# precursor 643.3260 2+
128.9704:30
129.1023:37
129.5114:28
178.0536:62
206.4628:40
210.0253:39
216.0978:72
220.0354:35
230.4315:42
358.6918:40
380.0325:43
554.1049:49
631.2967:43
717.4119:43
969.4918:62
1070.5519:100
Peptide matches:
1) SQTGGVEFAVYK | uncertain, 60%
What each peak is: y(10) = 1070.55; b(2) = 216.10; y(9) = 969.49; y(1)-H2O = 129.10

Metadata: The sample material stems from Drosophila melanogaster. Recorded for this sample: strain: S2 cell line; material: cells; extract: anti-HA immunoprecipitate, in-gel digest. Digestion: trypsin. Acquired on Orbitrap Fusion Lumos. Fragment peaks have been charge-reduced to 1+ wherever their charge could be determined.